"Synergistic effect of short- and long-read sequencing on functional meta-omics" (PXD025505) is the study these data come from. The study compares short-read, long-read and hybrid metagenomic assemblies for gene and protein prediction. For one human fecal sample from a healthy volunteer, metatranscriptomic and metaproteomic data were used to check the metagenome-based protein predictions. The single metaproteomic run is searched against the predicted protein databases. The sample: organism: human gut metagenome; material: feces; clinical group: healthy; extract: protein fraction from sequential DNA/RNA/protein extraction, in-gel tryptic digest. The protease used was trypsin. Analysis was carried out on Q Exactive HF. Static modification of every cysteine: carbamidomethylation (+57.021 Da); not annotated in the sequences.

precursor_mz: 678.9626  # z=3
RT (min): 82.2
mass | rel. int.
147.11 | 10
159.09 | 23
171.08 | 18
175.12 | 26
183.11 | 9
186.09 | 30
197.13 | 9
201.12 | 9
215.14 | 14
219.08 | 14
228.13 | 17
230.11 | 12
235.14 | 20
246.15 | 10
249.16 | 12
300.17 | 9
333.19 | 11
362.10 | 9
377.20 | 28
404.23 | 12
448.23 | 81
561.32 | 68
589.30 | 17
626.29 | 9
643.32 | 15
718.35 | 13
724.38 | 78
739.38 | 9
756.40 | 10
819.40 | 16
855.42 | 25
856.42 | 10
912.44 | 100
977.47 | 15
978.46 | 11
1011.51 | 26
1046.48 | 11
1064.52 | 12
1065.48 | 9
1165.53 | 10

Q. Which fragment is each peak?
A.
y1 175.12
y2 246.15
y3 377.20
y4 448.23
y5 561.32
y6 724.38
y7 855.42
y8 912.44
y9 1011.51
b2 186.09

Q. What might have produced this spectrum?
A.
- ANFEGECSEVGMYLAMAR, 99%

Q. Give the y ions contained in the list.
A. y1, y2, y3, y4, y5, y6, y7, y8 and y9.

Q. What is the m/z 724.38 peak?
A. That peak, m/z 724.38, is y6: the last 6 residues (YLAMAR), charge 1+.

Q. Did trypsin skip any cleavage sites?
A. It has none.